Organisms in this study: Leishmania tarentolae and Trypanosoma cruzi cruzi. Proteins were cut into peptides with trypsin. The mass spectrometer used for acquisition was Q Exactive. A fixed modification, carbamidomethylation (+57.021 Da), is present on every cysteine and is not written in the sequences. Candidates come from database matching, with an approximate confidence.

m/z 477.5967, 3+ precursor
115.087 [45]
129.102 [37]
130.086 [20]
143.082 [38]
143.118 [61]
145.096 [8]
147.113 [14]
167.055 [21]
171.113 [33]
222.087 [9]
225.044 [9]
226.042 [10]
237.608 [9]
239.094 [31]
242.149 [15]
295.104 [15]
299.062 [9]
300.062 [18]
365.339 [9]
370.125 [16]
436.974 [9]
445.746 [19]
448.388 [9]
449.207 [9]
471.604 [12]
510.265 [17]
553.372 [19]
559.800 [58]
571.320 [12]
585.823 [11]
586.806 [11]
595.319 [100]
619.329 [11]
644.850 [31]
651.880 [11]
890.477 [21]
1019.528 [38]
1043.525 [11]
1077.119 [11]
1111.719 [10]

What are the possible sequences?
AAVAVEYRPAQQK 99%

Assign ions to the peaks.
115.087: a2
129.102: y1-H2O
130.086: y1-NH3
143.082: b2
143.118: int AV-CO
147.113: y1
171.113: int AV
242.149: b3
445.746: y7²⁺
510.265: y8²⁺
559.800: y9²⁺
571.320: y5
586.806: y10-NH3²⁺
595.319: y10²⁺
644.850: y11²⁺
890.477: y7
1019.528: y8

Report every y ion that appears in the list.
y1, y5, y7, y8, y9, y10 and y11.

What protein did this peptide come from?
Uncharacterized protein (C4B63_31g175, A0A2V2VD51, Trypanosoma cruzi), residues 35 to 47 (shared; other genes: 2).

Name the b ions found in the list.
b2 and b3.